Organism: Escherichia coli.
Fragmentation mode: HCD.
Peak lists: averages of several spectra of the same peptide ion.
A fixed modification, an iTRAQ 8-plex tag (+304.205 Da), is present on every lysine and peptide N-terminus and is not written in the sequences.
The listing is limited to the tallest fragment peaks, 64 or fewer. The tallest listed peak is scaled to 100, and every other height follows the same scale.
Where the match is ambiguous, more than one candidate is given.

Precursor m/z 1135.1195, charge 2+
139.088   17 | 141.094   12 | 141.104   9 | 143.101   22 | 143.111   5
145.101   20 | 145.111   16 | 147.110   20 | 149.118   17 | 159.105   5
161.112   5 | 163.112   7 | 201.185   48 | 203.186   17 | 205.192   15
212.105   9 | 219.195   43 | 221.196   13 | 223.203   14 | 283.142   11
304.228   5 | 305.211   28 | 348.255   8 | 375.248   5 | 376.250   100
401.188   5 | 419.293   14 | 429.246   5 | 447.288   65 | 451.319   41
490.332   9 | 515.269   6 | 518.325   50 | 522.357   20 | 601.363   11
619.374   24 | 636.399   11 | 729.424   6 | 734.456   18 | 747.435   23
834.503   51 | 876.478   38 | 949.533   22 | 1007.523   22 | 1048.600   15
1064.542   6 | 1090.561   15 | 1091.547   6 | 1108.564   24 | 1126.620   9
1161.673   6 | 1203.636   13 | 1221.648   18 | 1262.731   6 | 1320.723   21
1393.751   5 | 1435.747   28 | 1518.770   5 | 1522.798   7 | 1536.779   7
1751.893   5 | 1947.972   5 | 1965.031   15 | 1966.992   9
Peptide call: AAATQEMTLVDTPNAK (confidence 0.99)
Mods: only the fixed ones
Elemental formula: C83[13C]14H165N25[15N]2O32S
Monoisotopic mass: 2268.2245 Da
Cleavages seen: 15 of 15
Ions assigned:
- b1+, 376.250
- b2+, 447.288
- y5+, 834.503
- b3+, 518.325
- y1+, 451.319
- b6+, 876.478
- cleaved tag, 305.211
- b11+, 1435.747
- b8+, 1108.564
- b4+, 619.374
- b5+, 747.435
- y6+, 949.533
- b7+, 1007.523
- b10+, 1320.723
- y2+, 522.357
- b9+, 1221.648
- b8-H2O+, 1090.561
- y7+, 1048.600
- a2+, 419.293
- b9-H2O+, 1203.636
- b4-H2O+, 601.363
- int. PNA, 283.142
- y3+, 636.399
- a3+, 490.332
- int. PN, 212.105
- precursor-NH3++, 1126.620
- a1+, 348.255
- b12+, 1536.779
- y11+, 1522.798
- y8+, 1161.673
- y9+, 1262.731
- b5-H2O+, 729.424
- b8-NH3+, 1091.547
- y10+, 1393.751
- b12-H2O+, 1518.770